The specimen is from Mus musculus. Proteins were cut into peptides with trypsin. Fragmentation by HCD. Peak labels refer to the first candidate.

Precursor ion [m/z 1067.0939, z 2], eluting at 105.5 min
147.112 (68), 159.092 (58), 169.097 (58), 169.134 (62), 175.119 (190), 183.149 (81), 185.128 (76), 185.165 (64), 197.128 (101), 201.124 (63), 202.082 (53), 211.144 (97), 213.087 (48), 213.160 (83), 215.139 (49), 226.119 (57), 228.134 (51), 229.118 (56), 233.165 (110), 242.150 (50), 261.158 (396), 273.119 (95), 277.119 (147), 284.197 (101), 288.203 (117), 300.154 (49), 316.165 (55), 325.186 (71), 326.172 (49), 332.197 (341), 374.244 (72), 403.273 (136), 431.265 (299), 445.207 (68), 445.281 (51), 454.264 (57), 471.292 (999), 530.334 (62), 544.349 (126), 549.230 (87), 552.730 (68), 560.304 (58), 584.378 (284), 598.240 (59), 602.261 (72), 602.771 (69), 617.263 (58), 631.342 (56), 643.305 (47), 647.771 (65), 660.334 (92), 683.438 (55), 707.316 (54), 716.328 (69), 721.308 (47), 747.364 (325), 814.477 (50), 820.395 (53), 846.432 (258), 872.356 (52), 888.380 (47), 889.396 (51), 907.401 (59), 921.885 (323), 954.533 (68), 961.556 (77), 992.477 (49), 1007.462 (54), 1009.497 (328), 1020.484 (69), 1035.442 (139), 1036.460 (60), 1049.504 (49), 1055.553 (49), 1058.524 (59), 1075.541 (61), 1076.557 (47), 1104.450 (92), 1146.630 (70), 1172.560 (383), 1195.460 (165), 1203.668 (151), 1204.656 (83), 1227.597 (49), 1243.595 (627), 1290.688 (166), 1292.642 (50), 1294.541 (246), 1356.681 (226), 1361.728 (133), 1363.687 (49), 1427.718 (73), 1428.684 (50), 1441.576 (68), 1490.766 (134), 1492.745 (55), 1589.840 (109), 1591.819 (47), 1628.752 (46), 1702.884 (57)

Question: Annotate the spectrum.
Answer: y(1) at 147.112 | y(3) at 374.244 | y(4) at 471.292 | y(5) at 584.378 | y(6) at 683.438 | y(7) at 814.477 | y(8) at 961.556 | y(11) at 1146.630 | y(12) at 1203.668 | y(13) at 1290.688 | y(14) at 1361.728 | y(15) at 1490.766 | y(16) at 1589.840 | b(2) at 261.158 | b(3) at 332.197 | b(4) at 431.265 | b(5) at 544.349 | y(4)-NH3 at 454.264 | a(2) at 233.165 | a(4) at 403.273 | internal SGG at 202.082 | internal ASGG at 273.119 | internal LAV at 284.197 | internal VEA at 300.154 | internal PLN at 325.186

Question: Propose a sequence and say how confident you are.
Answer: {"FLAVIVEASGGGAFMVLPLNK": "99%"}

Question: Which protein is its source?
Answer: Coronin-1B (Coro1b, Q9WUM3), residues 47 to 67.